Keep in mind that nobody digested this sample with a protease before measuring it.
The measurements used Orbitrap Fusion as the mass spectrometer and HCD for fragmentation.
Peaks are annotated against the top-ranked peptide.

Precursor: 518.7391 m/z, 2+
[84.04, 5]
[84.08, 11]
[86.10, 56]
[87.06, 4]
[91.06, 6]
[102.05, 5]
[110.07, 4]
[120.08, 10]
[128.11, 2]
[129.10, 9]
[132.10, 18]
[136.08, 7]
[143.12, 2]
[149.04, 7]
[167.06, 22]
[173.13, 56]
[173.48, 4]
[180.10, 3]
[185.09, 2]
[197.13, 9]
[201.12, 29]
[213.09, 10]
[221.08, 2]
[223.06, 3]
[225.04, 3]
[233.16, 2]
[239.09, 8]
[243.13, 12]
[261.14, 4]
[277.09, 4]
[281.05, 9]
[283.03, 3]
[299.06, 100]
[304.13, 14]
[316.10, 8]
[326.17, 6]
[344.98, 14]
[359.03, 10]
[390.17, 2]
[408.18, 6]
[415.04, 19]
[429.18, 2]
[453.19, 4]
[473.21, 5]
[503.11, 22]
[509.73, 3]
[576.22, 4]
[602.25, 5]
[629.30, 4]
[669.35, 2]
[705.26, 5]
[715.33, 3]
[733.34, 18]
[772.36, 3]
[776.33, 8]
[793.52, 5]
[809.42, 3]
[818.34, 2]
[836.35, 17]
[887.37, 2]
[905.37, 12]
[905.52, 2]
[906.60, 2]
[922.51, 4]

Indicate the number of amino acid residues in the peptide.
A total of 9 residues.

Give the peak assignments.
mz,ion
132.10,y1 +I
261.14,y2 +E
408.18,y3 +M(ox)
733.34,y6 +PDL
836.35,y7 +C
201.12,b2 +SL
304.13,b3 +C
629.30,b6 +PDL
776.33,b7 +M(ox)
905.37,b8 +E
243.13,y2-H2O
390.17,y3-H2O
669.35,y6-CH4SO
715.33,y6-H2O
772.36,y7-CH4SO
818.34,y7-H2O
887.37,b8-H2O
173.13,a2
509.73,p-H2O++
185.09,internal-PD-CO
213.09,internal-PD
277.09,internal-M(ox)E
316.10,internal-CPD
326.17,internal-PDL
429.18,internal-LCPD
473.21,internal-PDLM(ox)
602.25,internal-PDLM(ox)E
84.04,immonium E-H2O
86.10,immonium L/I
102.05,immonium E

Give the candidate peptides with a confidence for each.
  SLCPDLM(ox)EI, probability 99%

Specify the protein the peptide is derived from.
Nucleolar protein 11 (NOL11, Q9H8H0), residues 468 to 476.